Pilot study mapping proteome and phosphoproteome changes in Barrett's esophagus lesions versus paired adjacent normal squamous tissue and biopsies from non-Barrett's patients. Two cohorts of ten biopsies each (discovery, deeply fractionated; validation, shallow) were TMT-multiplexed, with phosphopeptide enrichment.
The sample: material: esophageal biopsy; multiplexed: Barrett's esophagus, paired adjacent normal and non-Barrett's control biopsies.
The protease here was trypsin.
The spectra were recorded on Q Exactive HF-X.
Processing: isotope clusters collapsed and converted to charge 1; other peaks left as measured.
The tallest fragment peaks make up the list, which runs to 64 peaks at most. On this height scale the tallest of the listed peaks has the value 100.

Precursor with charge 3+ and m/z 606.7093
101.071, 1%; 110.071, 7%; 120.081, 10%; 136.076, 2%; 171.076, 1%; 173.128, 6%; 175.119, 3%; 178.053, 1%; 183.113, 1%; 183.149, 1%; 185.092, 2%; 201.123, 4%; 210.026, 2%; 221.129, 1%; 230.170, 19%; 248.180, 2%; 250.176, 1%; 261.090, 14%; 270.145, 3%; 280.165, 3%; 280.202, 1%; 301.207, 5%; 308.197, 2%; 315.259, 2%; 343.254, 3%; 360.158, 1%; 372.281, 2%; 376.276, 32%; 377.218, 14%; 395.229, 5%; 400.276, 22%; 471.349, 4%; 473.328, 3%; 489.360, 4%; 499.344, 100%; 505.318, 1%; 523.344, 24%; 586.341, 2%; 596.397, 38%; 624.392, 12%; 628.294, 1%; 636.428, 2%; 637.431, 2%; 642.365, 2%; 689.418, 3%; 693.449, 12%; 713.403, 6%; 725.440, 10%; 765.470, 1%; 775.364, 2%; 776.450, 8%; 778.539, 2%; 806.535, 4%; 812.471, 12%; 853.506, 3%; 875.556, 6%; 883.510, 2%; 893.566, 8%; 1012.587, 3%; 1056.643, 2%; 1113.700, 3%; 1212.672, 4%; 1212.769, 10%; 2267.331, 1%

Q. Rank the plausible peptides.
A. [TMT6plex]-AVVPPISLSTTFK[TMT6plex]
Match confidence: secure, 99%
Competing matches: nothing close

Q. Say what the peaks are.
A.
| m/z | ion |
|---|---|
| 120.081 | imm(F) |
| 173.128 | internal IS-CO |
| 183.113 | internal IS-H2O |
| 201.123 | internal IS |
| 230.170 | intact tag |
| 301.207 | b1 |
| 308.197 | internal PPI |
| 372.281 | a2 |
| 376.276 | y1 |
| 395.229 | internal PPIS |
| 400.276 | b2 |
| 471.349 | a3 |
| 499.344 | b3 |
| 523.344 | y2 |
| 596.397 | b4 |
| 624.392 | y3 |
| 693.449 | b5 |
| 725.440 | y4 |
| 778.539 | a6 |
| 806.535 | b6 |
| 812.471 | y5 |
| 875.556 | b7-H2O |
| 893.566 | b7 |
| 1012.587 | y7 |

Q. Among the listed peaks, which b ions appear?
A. b1, b2, b3, b4, b5, b6 and b7.

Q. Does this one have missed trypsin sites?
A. No.

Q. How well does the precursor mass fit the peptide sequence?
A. We calculate m/z 606.7095, so the error is -0.4 ppm.